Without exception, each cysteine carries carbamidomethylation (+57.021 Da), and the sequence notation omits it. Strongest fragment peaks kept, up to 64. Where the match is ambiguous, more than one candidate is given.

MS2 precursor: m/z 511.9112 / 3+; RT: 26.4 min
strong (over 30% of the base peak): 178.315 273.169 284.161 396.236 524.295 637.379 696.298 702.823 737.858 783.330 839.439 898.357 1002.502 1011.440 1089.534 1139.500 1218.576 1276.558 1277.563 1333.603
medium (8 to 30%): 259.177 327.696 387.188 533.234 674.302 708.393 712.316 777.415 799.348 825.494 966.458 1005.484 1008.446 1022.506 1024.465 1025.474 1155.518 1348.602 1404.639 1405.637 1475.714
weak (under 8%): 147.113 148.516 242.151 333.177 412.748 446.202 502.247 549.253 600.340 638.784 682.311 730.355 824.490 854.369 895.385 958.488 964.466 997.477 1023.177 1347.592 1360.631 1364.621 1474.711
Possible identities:
- LGAHQLDSYSEDAK [firm]
Mods: none | Error: +0.7 ppm | Cleavages seen: 12 of 13 | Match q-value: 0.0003 | Organism: Homo sapiens | Neutral mass: 1532.712 Da
Peaks accounted for: y1 at 147.113; y3 at 333.177; y5 at 549.253; y6 at 712.316; y7 at 799.348; y10 at 1155.518; y12^2 at 682.311; z4 at 446.202; z5 at 533.234; z6 at 696.298; z7 at 783.330; z8 at 898.357; z9 at 1011.440; z10 at 1139.500; z11 at 1276.558; z11^2 at 638.784; z12 at 1347.592; z12^2 at 674.302; b3 at 242.151; c3 at 259.177; c4 at 396.236; c5 at 524.295; c6 at 637.379; c8 at 839.439; c9 at 1002.502; c10 at 1089.534; c11 at 1218.576; c12 at 1333.603; c13 at 1404.639; c13^2 at 702.823; z11+1 at 1277.563; z12+1 at 1348.602; c13 iso1 at 1405.637

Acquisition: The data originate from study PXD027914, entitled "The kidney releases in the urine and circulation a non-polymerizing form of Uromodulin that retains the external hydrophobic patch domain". Source species: Homo sapiens. Sample conditions: method: Orbitrap Fusion Lumos, trypsin digest, EThcD. Proteins were proteolysed with trypsin. These are EThcD spectra.